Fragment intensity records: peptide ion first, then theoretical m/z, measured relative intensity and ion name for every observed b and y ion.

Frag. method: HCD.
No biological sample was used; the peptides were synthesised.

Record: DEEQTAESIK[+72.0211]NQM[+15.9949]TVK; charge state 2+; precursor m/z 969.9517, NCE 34
147.11=25 y1
245.08=100 b2
347.23=21 y3
374.12=56 b3
494.26=23 y4
502.18=20 b4
603.23=32 b5
674.26=19 b6
736.37=47 y6
936.48=64 y7
1049.57=24 y8
1136.60=80 y9
1265.64=64 y10
1336.68=42 y11
1437.73=25 y12

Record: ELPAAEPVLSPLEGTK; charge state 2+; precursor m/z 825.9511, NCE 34
147.11=4 y1
243.13=6 b2
248.16=1 y2
305.18=7 y3
340.19=5 b3
411.22=2 b4
434.22=5 y4
482.26=4 b5
520.80=4 y10²⁺
611.30=3 b6
644.36=37 y6
704.89=6 y14²⁺
731.39=26 y7
844.48=16 y8
943.55=6 y9
1040.60=100 y10
1169.64=13 y11
1240.68=14 y12
1311.72=6 y13
1408.77=7 y14

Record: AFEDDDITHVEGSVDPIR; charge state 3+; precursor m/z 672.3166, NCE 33
175.12=16 y1
219.11=31 b2
250.65=1 y4²⁺
288.20=2 y2
348.16=2 b3
385.26=100 y3
500.28=6 y4
554.79=16 y10²⁺
599.35=3 y5
605.31=13 y11²⁺
661.86=5 y12²⁺
686.38=4 y6
719.37=10 y13²⁺
743.40=28 y7
776.88=10 y14²⁺
834.40=28 y15²⁺
872.45=44 y8
898.92=33 y16²⁺
907.37=5 b8
971.52=39 y9
1108.57=23 y10
1209.62=24 y11

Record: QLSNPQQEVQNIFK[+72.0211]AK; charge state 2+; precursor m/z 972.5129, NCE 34
147.11=47 y1
218.15=64 y2
242.15=82 b2
329.18=44 b3
418.27=100 y3
443.22=26 b4
540.28=13 b5
565.33=83 y4
668.34=17 b6
678.42=32 y5
702.88=15 y11²⁺
751.40=27 y12²⁺
792.46=52 y6
920.52=53 y7
1019.59=61 y8
1148.63=54 y9
1276.69=54 y10
1404.75=18 y11
1501.80=89 y12
1702.88=21 y14

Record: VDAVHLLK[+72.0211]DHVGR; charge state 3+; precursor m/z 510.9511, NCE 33
175.12=19 y1
215.10=54 b2
232.14=23 y2
234.64=13 y4²⁺
286.14=47 b3
292.15=3 y5²⁺
331.21=24 y3
385.21=2 b4
392.21=14 y6²⁺
448.75=27 y7²⁺
468.27=51 y4
505.29=39 y8²⁺
522.27=7 b5
573.82=100 y9²⁺
583.29=37 y5
623.36=13 y10²⁺
635.35=6 b6
658.88=17 y11²⁺
716.39=37 y12²⁺
748.44=3 b7
783.41=47 y6
896.49=84 y7
948.55=2 b8
1009.58=63 y8
1063.58=3 b9
1146.64=13 y9

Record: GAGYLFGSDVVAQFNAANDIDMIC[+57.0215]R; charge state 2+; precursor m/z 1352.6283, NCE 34
175.12=61 y1
335.15=32 y2
349.15=12 b4
462.23=19 b5
579.27=100 y4
694.30=36 y5
807.39=45 y6
922.41=19 y7
1036.46=35 y8
1107.49=36 y9
1178.53=24 y10
1292.57=28 y11
1439.64=58 y12
1567.70=21 y13
1638.74=62 y14
1737.80=27 y15

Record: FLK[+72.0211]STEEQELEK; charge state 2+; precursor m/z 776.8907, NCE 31
147.11=23 y1
261.16=28 b2
276.16=12 y2
389.24=17 y3
454.22=1 b7²⁺
461.28=49 b3
518.28=18 y4
548.31=3 b4
582.77=1 b9²⁺
639.32=2 b10²⁺
646.34=10 y5
646.81=19 y10²⁺
649.36=1 b5
703.36=5 y11²⁺
775.38=18 y6
904.43=21 y7
907.44=2 b7
1005.47=28 y8
1035.50=1 b8
1092.51=100 y9
1277.63=1 b10
1292.62=30 y10
1405.71=1 y11

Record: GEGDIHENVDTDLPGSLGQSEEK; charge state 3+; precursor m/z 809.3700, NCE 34
147.11=8 y1
187.07=10 b2
244.09=3 b3
276.16=7 y2
359.12=2 b4
405.20=2 y3
476.21=2 b9²⁺
492.23=11 y4
516.25=44 y10²⁺
533.73=3 b10²⁺
584.25=3 b11²⁺
609.26=9 b6
620.29=3 y5
641.76=4 b12²⁺
677.31=32 y6
738.31=10 b7
790.39=14 y7
852.35=8 b8
877.43=15 y8
934.45=32 y9
951.42=20 b9
1031.50=100 y10
1066.44=10 b10
1144.58=2 y11
1167.49=3 b11
1259.61=2 y12
1282.52=41 b12
1395.60=19 b13

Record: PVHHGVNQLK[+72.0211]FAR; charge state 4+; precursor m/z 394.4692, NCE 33
175.12=69 y1
197.12=2 y3²⁺
197.13=10 b2
236.13=3 b4²⁺
246.16=32 y2
247.80=2 b7³⁺
264.64=12 b5²⁺
297.17=4 y4²⁺
314.17=7 b6²⁺
334.19=10 b3
371.19=47 b7²⁺
393.22=100 y3
435.22=36 b8²⁺
471.25=8 b4
491.76=2 b9²⁺
528.27=12 b5
593.34=71 y4
627.34=12 b6
706.42=4 y5
741.38=23 b7
869.44=13 b8